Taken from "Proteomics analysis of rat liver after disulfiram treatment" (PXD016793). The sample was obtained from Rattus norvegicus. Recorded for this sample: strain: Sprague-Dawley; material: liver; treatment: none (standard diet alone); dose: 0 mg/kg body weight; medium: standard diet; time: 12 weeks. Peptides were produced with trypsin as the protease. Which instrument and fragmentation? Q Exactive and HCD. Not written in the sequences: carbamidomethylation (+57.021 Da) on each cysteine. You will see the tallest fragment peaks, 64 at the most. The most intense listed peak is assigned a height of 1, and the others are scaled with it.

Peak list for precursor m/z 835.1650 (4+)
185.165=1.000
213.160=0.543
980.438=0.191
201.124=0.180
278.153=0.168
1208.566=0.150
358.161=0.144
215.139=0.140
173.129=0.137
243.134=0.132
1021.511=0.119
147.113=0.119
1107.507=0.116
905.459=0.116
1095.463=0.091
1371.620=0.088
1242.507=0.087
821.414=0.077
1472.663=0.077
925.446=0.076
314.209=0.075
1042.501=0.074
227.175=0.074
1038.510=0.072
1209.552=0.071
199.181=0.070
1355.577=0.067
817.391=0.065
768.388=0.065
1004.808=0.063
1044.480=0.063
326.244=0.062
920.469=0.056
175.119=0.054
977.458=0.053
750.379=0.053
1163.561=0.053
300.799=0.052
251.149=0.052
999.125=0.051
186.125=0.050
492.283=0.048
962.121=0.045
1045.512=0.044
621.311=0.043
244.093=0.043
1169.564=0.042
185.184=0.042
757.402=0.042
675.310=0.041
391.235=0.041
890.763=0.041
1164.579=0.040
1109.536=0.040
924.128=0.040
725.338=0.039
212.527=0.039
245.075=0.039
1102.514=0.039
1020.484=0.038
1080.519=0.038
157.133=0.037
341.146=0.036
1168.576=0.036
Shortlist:
1. VILEDVAM(ox)LHIKPDQFTYTSDHFETIMK | almost certain, 99%
PTMs: oxidation on M8
Monoisotopic mass: 3336.6410 Da
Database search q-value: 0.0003
Precursor neutral mass: 3336.631 Da
Fragment assignments:
m/z 147.113: y1 +K
m/z 278.153: y2 +M
m/z 391.235: y3 +I
m/z 492.283: y4 +T
m/z 768.388: y6 +FE
m/z 905.459: y7 +H
m/z 1020.484: y8 +D
m/z 1107.507: y9 +S
m/z 1208.566: y10 +T
m/z 1371.620: y11 +Y
m/z 1472.663: y12 +T
m/z 980.438: y16++
m/z 1044.480: y17++ +K
m/z 1169.564: y19++ +HI
m/z 1004.808: y25+++
m/z 1042.501: y26+++ +L
m/z 213.160: b2 +VI
m/z 326.244: b3 +L
m/z 750.379: y6-H2O
m/z 185.165: a2
m/z 199.181: internal-IL-CO
m/z 215.139: internal-TI
m/z 227.175: internal-IL
m/z 243.134: internal-LE
m/z 244.093: internal-DQ
m/z 245.075: internal-ED
m/z 251.149: internal-LH
m/z 341.146: internal-PDQ
m/z 358.161: internal-LED
Another precursor seems to contribute: TVILM(ox)DPFDDDLMK [z=2] - b2 201.124, b3 314.209, y9 1095.463, y10 1242.507, y11 1355.577